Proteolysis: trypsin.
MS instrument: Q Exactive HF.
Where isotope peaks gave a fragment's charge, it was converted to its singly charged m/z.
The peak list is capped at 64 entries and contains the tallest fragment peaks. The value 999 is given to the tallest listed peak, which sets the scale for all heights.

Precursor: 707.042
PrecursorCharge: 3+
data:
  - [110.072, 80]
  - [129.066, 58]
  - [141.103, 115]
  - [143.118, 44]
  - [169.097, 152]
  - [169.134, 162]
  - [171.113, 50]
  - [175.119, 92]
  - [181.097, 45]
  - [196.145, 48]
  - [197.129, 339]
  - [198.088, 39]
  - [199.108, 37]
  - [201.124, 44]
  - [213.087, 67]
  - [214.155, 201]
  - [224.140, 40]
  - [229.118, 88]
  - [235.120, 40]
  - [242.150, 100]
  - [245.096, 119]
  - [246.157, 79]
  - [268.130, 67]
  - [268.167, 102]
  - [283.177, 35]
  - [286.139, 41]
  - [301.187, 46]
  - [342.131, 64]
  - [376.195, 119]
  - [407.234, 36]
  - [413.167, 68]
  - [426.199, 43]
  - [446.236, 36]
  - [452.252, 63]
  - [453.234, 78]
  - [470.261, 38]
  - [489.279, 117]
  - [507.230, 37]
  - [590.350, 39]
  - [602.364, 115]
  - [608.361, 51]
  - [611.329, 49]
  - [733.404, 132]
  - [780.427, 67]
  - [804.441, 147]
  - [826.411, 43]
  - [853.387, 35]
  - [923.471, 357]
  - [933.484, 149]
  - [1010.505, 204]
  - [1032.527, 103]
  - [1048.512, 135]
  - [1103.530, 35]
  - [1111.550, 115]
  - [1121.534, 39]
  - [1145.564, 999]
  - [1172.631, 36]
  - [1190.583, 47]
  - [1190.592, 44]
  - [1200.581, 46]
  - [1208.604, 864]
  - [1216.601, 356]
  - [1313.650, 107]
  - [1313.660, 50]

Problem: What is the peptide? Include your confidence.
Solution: {"QIIDIGTGIPTSPNTHEVAR": "almost certain"}

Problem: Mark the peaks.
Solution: [(110.07, "imm. H"), (175.12, "y1"), (214.16, "a2"), (224.14, "b2-H2O"), (242.15, "b2"), (246.16, "y2"), (268.17, "internal GIP"), (286.14, "internal DIG"), (452.25, "b4-H2O"), (453.23, "b4-NH3"), (470.26, "b4"), (611.33, "y5"), (780.43, "b8-H2O"), (826.41, "y7"), (923.47, "y8"), (1010.51, "y9"), (1111.55, "y10"), (1190.59, "y11-H2O"), (1208.60, "y11")]

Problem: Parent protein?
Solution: S-adenosyl methyltransferase (SRIMR7_05735, A0ABY3YVG7), residues 96 to 115.

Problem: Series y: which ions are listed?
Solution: y1, y2, y5, y7, y8, y9, y10 and y11.